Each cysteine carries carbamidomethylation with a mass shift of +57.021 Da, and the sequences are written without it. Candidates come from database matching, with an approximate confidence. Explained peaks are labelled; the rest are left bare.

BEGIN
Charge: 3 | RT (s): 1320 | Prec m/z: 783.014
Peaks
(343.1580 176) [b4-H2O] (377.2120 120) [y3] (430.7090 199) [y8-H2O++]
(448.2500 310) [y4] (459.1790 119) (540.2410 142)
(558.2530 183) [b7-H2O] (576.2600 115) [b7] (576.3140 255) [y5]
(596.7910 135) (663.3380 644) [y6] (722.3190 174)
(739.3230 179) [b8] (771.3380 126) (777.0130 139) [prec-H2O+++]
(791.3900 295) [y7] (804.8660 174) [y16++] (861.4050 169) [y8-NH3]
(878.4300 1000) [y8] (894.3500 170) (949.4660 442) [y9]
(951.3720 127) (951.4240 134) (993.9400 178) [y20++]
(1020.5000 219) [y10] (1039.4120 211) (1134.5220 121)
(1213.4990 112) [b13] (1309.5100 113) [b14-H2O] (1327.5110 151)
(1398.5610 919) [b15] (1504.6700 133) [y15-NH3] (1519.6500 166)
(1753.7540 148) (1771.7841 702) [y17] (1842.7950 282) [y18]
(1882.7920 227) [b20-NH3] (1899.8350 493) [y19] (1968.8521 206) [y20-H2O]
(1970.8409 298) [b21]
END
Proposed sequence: SSSVSGAYSNSEGNAASQSQATTR (0.99)
PTMs: none
Share of listed intensity explained: 81%
Source protein: Fibroin 2A (A0A8K1SRZ6)
Order not fixed by the main ion series: S1-V4, S9-G13, T22-R24

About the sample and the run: The digesting enzyme was trypsin. Recorded on timsTOF Pro.